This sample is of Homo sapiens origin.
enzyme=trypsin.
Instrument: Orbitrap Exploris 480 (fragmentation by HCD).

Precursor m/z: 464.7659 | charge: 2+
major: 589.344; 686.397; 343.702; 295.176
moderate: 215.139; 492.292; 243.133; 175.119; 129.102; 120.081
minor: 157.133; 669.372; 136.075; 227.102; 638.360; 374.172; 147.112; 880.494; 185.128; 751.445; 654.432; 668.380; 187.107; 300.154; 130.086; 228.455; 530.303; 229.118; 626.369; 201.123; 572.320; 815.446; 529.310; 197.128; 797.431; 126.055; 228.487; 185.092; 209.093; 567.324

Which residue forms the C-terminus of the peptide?
It is arginine (R).

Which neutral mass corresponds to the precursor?
The value is 927.517 Da, the product of (m/z − 1.00728) and 2.

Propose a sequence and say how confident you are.
1. IEPPGLFR	secure, 99%

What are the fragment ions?
imm. F (120.081); y1 (175.119); internal-EP-H2O (209.093); a2 (215.139); internal-EP (227.102); b2 (243.133); y5++ (295.176); y6++ (343.702); y4 (492.292); y5-NH3 (572.320); y5 (589.344); y6-NH3 (669.372); y6 (686.397); y7-H2O (797.431); y7 (815.446)

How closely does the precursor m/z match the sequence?
m/z calculated: 464.7662. Resulting error: -0.6 ppm.

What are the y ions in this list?
y1, y4, y5, y6 and y7.